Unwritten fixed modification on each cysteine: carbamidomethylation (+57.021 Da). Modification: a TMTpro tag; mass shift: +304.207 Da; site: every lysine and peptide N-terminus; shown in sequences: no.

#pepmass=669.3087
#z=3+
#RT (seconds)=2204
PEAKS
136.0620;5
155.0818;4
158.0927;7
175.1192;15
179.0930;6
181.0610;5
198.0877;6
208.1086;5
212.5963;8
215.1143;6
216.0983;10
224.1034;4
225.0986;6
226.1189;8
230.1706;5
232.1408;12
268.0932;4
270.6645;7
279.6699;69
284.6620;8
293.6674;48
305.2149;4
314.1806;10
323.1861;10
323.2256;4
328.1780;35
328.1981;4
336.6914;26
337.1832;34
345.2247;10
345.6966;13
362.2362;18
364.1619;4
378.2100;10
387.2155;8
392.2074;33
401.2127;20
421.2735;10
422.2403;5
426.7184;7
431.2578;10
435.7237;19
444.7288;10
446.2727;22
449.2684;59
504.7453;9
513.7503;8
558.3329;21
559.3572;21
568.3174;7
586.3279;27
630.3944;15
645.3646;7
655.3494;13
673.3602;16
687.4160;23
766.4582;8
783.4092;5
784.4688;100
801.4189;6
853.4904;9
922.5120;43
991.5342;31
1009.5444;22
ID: GSHSQS(+79.97)SS(+79.97)PGALTLGR [50%]; else GSHSQSS(+79.97)S(+79.97)PGALTLGR [45%]
From protein: Synapsin-1 (Syn1, O88935); Protein's organism: Mus musculus
Annotated peaks, assuming the first: 175.12 = y1; 232.14 = y2; 345.22 = y3; 446.27 = y4; 559.36 = y5; 630.39 = y6; 687.42 = y7; 784.47 = y8; 362.24 = b1; 449.27 = b2; 586.33 = b3; 293.67 = b3^2+; 673.36 = b4; 337.18 = b4^2+; 801.42 = b5; 401.21 = b5^2+; 158.09 = y1-NH3; 215.11 = y2-NH3; 328.20 = y3-NH3; 766.46 = y8-H2O; 853.49 = y9-H3PO4; 431.26 = b2-H2O; 568.32 = b3-H2O; 284.66 = b3-H2O^2+; 655.35 = b4-H2O; 328.18 = b4-H2O^2+; 783.41 = b5-H2O; 392.21 = b5-H2O^2+; 435.72 = b6-H3PO4^2+; 421.27 = a2; 558.33 = a3; 645.36 = a4; 155.08 = int PG; 198.09 = int SQ-H2O; 216.10 = int SQ; 225.10 = int SH; 226.12 = int PGA; 305.21 = cleaved tag

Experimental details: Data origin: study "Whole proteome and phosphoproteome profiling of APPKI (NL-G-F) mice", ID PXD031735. The sample was obtained from Mus musculus. The sample: material: brain. Peptides were produced with trypsin as the protease. Acquired on Q Exactive HF with HCD.